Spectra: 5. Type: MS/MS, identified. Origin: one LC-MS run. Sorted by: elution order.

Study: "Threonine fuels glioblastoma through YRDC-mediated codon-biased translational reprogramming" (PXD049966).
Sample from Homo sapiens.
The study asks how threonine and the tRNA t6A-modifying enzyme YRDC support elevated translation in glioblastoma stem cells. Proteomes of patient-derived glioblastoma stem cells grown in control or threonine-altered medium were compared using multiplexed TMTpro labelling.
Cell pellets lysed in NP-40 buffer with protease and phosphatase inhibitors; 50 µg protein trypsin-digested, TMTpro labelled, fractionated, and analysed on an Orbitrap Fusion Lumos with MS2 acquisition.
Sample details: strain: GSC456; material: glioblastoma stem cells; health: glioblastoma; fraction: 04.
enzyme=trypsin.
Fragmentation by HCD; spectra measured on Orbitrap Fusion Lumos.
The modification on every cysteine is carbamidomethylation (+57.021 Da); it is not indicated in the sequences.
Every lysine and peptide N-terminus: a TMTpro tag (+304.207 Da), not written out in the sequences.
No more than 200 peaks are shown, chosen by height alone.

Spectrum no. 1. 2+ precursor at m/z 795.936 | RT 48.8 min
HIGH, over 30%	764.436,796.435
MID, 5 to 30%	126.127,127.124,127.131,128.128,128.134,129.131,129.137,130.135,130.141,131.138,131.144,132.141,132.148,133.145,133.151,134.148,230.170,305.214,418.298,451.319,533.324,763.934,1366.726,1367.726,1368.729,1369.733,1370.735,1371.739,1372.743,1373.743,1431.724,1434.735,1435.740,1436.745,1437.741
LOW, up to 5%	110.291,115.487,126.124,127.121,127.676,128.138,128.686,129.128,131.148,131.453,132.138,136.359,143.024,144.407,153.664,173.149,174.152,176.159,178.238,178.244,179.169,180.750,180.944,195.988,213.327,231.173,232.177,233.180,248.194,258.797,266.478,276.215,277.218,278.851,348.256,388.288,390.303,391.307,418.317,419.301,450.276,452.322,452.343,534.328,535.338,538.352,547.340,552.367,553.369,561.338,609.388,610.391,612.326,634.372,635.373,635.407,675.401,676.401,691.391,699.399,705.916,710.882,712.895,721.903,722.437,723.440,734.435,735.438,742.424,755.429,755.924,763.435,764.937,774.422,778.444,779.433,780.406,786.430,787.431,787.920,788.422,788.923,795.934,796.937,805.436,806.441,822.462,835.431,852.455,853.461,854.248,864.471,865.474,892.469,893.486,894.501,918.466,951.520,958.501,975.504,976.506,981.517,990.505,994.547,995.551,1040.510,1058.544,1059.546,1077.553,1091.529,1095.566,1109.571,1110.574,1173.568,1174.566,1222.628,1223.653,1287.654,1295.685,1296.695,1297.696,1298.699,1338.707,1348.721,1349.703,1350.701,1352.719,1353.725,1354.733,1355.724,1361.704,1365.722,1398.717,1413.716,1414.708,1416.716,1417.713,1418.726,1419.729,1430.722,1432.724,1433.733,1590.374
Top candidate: LDTGNSM[+15.9949]TK
Confidence: 0.90
Protein match: Centrosomal protein of 41 kDa (CEP41, Q9BYV8)
Protein positions: 30-38
Precursor neutral mass: 1589.857 Da
Assigned peaks: 126.12 tag reporter | 126.13 tag reporter | 127.12 tag reporter | 127.12 tag reporter | 127.13 tag reporter | 128.13 tag reporter | 128.13 tag reporter | 128.14 tag reporter | 129.13 tag reporter | 129.13 tag reporter | 129.14 tag reporter | 130.14 tag reporter | 130.14 tag reporter | 131.14 tag reporter | 131.14 tag reporter | 131.15 tag reporter | 132.14 tag reporter | 132.14 tag reporter | 132.15 tag reporter | 133.15 tag reporter | 133.15 tag reporter | 134.15 tag reporter | 305.21 whole tag | 390.30 a1 | 391.31 a1 M+1 | 418.30 b1 | 419.30 b1 M+1 | 451.32 y1 | 452.32 y1 M+1 | 533.32 b2 | 534.33 b2 M+1 | 535.34 y2-NH3 | 552.37 y2 | 553.37 y2 M+1 | 634.37 b3 | 635.37 b3 M+1 | 635.41 y3-CH4SO | 691.39 b4 | 699.40 y3 | 722.44 y4-CH4SO | 723.44 y4-CH4SO M+1 | 763.93 prec-CH4SO(2+) | 786.43 y4 | 795.93 prec(2+) | 805.44 b5 | 806.44 b5 M+1 | 864.47 a6 | 865.47 a6 M+1 | 892.47 b6 | 975.50 b7-CH4SO | 976.51 b7-CH4SO M+1 | 994.55 y7-CH4SO | 1058.54 y7 | 1109.57 y8-CH4SO | 1173.57 y8

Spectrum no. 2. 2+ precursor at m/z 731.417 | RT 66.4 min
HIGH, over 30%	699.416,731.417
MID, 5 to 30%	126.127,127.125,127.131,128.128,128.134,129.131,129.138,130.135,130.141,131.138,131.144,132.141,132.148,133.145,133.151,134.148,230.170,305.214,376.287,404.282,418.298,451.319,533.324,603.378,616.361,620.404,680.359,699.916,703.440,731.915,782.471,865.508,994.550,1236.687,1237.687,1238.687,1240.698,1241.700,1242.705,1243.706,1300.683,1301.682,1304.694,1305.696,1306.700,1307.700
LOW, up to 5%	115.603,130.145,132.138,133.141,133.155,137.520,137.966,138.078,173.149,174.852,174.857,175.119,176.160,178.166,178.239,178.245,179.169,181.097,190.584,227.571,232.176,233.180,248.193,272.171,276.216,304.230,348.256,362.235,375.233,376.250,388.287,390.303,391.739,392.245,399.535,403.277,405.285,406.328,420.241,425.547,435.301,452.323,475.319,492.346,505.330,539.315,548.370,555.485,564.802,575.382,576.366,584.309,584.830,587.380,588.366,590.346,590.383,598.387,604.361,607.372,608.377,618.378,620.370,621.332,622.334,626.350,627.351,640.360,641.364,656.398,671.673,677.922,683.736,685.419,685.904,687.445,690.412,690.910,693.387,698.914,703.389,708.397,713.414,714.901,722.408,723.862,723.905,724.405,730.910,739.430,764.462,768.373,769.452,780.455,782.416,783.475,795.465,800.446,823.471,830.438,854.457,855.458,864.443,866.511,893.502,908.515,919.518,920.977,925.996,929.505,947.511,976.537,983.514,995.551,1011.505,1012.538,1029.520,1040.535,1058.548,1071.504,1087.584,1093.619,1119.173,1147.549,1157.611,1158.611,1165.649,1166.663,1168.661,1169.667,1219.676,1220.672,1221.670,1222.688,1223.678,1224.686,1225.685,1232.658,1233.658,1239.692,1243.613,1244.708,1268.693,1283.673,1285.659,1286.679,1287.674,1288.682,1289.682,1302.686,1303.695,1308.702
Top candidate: VEM[+15.9949]PSFK
Confidence: 0.99
Protein match: Protein AHNAK2 (AHNAK2, Q8IVF2)
Precursor neutral mass: 1460.819 Da
Assigned peaks: 126.13 tag reporter | 127.13 tag reporter | 127.13 tag reporter | 128.13 tag reporter | 128.13 tag reporter | 129.13 tag reporter | 129.14 tag reporter | 130.14 tag reporter | 130.14 tag reporter | 130.15 tag reporter | 131.14 tag reporter | 131.14 tag reporter | 132.14 tag reporter | 132.14 tag reporter | 132.15 tag reporter | 133.14 tag reporter | 133.15 tag reporter | 133.15 tag reporter | 133.16 tag reporter | 134.15 tag reporter | 305.21 whole tag | 376.29 a1 | 391.74 y4(2+) | 404.28 b1 | 405.29 b1 M+1 | 451.32 y1 | 452.32 y1 M+1 | 505.33 a2 | 533.32 b2 | 598.39 y2 | 616.36 b3-CH4SO | 680.36 b3 | 685.42 y3 | 699.42 prec-CH4SO(2+) | 699.92 prec-CH4SO(2+) M+1 | 713.41 b4-CH4SO | 722.41 prec-H2O(2+) | 731.42 prec(2+) | 731.92 prec(2+) M+1 | 764.46 y4-H2O | 782.47 y4 | 783.48 y4 M+1 | 800.45 b5-CH4SO | 864.44 b5 | 865.51 y5-CH4SO | 866.51 y5-CH4SO M+1 | 929.51 y5 | 947.51 b6-CH4SO | 983.51 a6 | 994.55 y6-CH4SO | 995.55 y6-CH4SO M+1 | 1011.51 b6 | 1040.54 y6-H2O | 1058.55 y6

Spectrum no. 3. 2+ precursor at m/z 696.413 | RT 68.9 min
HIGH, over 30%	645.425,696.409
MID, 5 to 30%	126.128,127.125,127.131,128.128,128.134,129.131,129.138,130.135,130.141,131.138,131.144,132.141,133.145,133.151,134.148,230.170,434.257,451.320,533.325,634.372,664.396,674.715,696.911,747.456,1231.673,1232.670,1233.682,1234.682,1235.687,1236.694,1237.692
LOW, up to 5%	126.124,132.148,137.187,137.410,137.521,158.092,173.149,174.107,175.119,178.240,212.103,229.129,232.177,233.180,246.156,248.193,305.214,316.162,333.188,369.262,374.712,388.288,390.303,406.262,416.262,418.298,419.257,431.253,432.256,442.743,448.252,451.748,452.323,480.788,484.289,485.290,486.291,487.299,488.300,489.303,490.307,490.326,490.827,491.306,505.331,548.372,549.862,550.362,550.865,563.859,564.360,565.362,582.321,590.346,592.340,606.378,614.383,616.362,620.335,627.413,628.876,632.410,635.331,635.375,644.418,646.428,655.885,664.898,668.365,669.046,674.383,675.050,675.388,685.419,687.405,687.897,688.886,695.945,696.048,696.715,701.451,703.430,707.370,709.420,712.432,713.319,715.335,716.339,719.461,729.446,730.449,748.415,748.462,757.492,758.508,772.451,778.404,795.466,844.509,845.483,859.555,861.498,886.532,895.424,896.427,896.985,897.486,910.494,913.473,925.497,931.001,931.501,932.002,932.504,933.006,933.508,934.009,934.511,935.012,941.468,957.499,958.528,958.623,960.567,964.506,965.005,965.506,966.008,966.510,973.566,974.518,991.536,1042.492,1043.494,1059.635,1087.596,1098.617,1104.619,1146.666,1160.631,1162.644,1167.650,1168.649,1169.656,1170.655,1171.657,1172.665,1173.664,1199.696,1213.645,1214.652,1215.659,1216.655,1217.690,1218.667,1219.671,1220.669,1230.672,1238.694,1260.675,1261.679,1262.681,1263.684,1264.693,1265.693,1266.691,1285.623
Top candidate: NSELLVVSAR
Confidence: 0.90
Protein match: Nucleolar protein 14 (NOP14, P78316)
Protein positions: 644-653
Precursor neutral mass: 1390.811 Da
Assigned peaks: 126.12 tag reporter | 126.13 tag reporter | 127.13 tag reporter | 127.13 tag reporter | 128.13 tag reporter | 128.13 tag reporter | 129.13 tag reporter | 129.14 tag reporter | 130.14 tag reporter | 130.14 tag reporter | 131.14 tag reporter | 131.14 tag reporter | 132.14 tag reporter | 132.15 tag reporter | 133.15 tag reporter | 133.15 tag reporter | 134.15 tag reporter | 158.09 y1-NH3 | 175.12 y1 | 229.13 y2-NH3 | 246.16 y2 | 305.21 whole tag | 316.16 y3-NH3 | 333.19 y3 | 419.26 b1 | 635.33 b3 | 687.41 prec-H2O(2+) | 687.90 prec-NH3(2+) | 696.41 prec(2+) | 696.91 prec(2+) M+1 | 748.42 b4 | 757.49 y7 | 861.50 b5 | 886.53 y8 | 960.57 b6 | 973.57 y9 | 1059.64 b7 | 1146.67 b8 | 1199.70 b9-H2O

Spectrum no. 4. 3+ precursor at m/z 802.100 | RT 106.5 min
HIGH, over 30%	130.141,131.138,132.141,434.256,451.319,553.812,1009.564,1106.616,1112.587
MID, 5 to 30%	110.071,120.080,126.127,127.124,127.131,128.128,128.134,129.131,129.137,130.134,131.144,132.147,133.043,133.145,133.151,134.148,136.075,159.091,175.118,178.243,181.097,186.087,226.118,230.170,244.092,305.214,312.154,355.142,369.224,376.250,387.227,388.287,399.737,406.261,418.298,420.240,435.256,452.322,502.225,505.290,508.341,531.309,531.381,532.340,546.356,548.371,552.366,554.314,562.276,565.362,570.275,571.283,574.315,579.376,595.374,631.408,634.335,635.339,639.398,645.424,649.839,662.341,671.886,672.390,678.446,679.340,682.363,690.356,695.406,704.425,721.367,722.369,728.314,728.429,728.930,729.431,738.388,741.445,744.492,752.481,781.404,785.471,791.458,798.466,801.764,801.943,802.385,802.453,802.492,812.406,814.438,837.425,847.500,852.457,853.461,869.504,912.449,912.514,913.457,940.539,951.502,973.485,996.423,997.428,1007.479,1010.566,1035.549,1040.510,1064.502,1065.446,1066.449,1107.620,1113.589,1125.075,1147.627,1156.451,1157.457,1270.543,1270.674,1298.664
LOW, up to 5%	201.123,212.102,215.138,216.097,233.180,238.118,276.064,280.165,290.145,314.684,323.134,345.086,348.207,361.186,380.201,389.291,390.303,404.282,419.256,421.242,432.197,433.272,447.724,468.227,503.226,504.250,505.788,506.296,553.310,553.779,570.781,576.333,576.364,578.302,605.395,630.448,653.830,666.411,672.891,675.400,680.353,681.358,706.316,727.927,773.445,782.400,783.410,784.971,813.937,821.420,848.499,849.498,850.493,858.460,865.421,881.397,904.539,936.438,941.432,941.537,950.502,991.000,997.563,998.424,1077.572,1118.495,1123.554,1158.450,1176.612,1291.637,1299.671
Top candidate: EPPLGAAGDWPPCLSTK
Confidence: 0.99
Protein match: Microtubule-associated protein 1A (MAP1A, P78559)
Protein positions: 1987-2003
Precursor neutral mass: 2403.278 Da
Assigned peaks: 126.13 tag reporter | 127.12 tag reporter | 127.13 tag reporter | 128.13 tag reporter | 128.13 tag reporter | 129.13 tag reporter | 129.14 tag reporter | 130.13 tag reporter | 130.14 tag reporter | 131.14 tag reporter | 131.14 tag reporter | 132.14 tag reporter | 132.15 tag reporter | 133.04 imm. C(cam) | 133.15 tag reporter | 133.15 tag reporter | 134.15 tag reporter | 159.09 imm. W | 244.09 int AGD | 305.21 whole tag | 355.14 int PPC | 406.26 a1 | 434.26 b1 | 435.26 b1 M+1 | 451.32 y1 | 452.32 y1 M+1 | 468.23 int PPCL | 505.29 y6(2+) | 505.79 y6(2+) M+1 | 531.31 b2 | 552.37 y2 | 553.81 y7(2+) | 554.31 y7(2+) M+1 | 639.40 y3 | 741.45 b4 | 752.48 y4 | 798.47 b5 | 869.50 b6 | 912.51 y5 | 940.54 b7 | 941.54 b7 M+1 | 997.56 b8 | 1009.56 y6 | 1010.57 y6 M+1 | 1106.62 y7 | 1107.62 y7 M+1 | 1112.59 b9 | 1113.59 b9 M+1 | 1270.67 a10 | 1298.66 b10 | 1299.67 b10 M+1

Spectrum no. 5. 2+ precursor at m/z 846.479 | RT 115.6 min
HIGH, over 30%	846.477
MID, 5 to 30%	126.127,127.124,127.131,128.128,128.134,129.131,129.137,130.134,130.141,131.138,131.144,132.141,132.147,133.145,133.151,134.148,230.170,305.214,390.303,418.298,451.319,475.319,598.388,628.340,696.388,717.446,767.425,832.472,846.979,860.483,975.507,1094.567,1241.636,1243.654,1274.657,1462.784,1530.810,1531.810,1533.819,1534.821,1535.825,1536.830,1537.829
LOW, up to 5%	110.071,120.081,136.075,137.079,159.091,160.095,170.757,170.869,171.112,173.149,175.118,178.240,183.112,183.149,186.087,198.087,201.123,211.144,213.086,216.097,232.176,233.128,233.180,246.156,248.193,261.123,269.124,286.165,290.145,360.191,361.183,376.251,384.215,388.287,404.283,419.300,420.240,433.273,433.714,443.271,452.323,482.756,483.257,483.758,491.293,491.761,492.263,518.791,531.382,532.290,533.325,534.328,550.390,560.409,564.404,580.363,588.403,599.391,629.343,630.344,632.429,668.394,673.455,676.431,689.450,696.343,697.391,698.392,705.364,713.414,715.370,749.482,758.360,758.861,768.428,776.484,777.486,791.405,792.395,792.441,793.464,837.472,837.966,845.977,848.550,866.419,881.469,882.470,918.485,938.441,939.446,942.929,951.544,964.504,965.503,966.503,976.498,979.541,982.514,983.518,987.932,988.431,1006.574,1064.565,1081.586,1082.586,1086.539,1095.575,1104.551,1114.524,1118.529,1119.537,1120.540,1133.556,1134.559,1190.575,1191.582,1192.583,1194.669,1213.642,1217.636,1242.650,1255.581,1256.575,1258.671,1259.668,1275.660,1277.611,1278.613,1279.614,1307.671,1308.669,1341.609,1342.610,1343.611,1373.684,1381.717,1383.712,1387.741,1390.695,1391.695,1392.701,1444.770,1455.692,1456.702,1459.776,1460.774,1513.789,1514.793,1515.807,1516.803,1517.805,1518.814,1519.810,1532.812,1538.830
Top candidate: LGLEDFDFK
Confidence: 0.99
Protein match: PAN2-PAN3 deadenylation complex catalytic subunit PAN2 (PAN2, Q504Q3)
Protein positions: 501-509
Precursor neutral mass: 1690.943 Da
Assigned peaks: 120.08 imm. F | 126.13 tag reporter | 127.12 tag reporter | 127.13 tag reporter | 128.13 tag reporter | 128.13 tag reporter | 129.13 tag reporter | 129.14 tag reporter | 130.13 tag reporter | 130.14 tag reporter | 131.14 tag reporter | 131.14 tag reporter | 132.14 tag reporter | 132.15 tag reporter | 133.15 tag reporter | 133.15 tag reporter | 134.15 tag reporter | 305.21 whole tag | 390.30 a1 | 418.30 b1 | 419.30 b1 M+1 | 451.32 y1 | 452.32 y1 M+1 | 475.32 b2 | 560.41 a3 | 588.40 b3 | 598.39 y2 | 599.39 y2 M+1 | 689.45 a4 | 696.39 y3-NH3 | 697.39 y3-NH3 M+1 | 698.39 y3-NH3 M+2 | 713.41 y3 | 717.45 b4 | 832.47 b5 | 837.47 prec-H2O(2+) | 846.48 prec(2+) | 846.98 prec(2+) M+1 | 860.48 y4 | 951.54 a6 | 975.51 y5 | 979.54 b6 | 1086.54 y6-H2O | 1094.57 b7 | 1095.58 b7 M+1 | 1104.55 y6 | 1213.64 a8 | 1217.64 y7 | 1241.64 b8 | 1242.65 b8 M+1 | 1274.66 y8 | 1275.66 y8 M+1